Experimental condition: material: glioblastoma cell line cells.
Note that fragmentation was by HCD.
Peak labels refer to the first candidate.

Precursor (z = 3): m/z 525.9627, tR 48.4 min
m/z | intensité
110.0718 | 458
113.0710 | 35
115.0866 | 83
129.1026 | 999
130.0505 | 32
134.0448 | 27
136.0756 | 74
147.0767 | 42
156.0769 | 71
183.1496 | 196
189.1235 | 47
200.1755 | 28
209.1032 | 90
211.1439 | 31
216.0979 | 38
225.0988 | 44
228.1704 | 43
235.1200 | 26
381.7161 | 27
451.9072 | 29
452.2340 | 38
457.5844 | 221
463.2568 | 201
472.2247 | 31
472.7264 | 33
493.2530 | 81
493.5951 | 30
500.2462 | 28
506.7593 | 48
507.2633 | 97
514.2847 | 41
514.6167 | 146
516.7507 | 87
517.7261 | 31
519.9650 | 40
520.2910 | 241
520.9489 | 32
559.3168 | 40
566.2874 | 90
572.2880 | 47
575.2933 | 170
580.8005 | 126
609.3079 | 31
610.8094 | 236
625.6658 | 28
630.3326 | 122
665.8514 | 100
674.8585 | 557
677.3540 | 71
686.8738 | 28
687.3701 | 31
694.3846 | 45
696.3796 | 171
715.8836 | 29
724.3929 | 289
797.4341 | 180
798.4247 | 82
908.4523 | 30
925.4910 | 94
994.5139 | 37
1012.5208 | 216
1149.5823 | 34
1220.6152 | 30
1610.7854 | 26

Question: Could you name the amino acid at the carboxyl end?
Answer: Glycine, G.

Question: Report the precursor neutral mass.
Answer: It is 1574.866 Da, since (m/z − 1.00728) × 3 gives that value.

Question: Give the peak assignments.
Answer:
y2	189.1235
y5	559.3168
y6	696.3796
y7	797.4341
y8	925.4910
y9	1012.5208
y9++	506.7593
y10	1149.5823
y10++	575.2933
y11	1220.6152
y11++	610.8094
y12++	674.8585
y13++	724.3929
b2	228.1704
b12++	694.3846
y8-NH3	908.4523
y9-H2O	994.5139
y10-H2O++	566.2874
y12-H2O++	665.8514
y13-NH3++	715.8836
b2-NH3	211.1439
b7-NH3++	381.7161
a2	200.1755
prec-H2O+++	519.9650
prec-NH3+++	520.2910
int AH	209.1032
int SQ	216.0979
int HS	225.0988
H immonium	110.0718

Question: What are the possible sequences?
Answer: KVKAHSQTHRVDLG
ID confidence: 0.99
Also possible: none in contention

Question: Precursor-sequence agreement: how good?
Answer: Error +1.4 ppm vs. calculated m/z 525.9620.

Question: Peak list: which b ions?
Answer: b2 and b12.

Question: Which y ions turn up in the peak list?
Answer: y2, y5, y6, y7, y8, y9, y10, y11, y12 and y13.

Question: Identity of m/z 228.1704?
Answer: m/z 228.1704 represents b2, namely the first 2 residues (KV), charge 1+.